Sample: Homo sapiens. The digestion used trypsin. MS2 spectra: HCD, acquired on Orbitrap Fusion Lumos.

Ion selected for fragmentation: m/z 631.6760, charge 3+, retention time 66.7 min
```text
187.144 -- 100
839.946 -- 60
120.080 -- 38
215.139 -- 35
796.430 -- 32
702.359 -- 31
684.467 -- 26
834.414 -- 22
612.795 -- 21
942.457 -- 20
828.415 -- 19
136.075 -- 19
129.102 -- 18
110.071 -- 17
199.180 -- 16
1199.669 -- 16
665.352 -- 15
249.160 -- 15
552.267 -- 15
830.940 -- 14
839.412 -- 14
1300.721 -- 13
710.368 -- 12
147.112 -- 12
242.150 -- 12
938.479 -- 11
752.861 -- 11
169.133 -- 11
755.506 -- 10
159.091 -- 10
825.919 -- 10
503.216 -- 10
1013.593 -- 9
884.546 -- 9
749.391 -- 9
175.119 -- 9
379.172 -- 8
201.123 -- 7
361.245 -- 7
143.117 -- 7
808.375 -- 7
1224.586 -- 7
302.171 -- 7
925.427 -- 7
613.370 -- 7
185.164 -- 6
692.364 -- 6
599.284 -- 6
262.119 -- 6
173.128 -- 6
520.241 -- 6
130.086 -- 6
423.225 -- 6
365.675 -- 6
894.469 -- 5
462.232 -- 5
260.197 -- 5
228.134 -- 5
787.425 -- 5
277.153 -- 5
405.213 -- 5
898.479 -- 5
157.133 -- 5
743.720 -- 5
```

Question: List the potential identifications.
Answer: TLSPGHTWEEAPLLTLK
Confidence in the match: high

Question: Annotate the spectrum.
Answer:
147.11,y1+
260.20,y2+
361.25,y3+
684.47,y6+
755.51,y7+
884.55,y8+
1013.59,y9+
1199.67,y10+
1300.72,y11+
796.43,y14++
839.95,y15++
215.14,b2+
302.17,b3+
129.10,y1-H2O+
130.09,y1-NH3+
787.43,y14-H2O++
830.94,y15-H2O++
187.14,a2+
173.13,LS-CO internal
201.12,LS internal
379.17,SPGH internal
110.07,immonium H
159.09,immonium W

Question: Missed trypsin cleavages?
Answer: Count: 0.

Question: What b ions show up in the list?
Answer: b2 and b3.

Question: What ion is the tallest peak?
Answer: Peak m/z 187.144 -> a2+: the first 2 residues (TL), charge 1+, minus CO.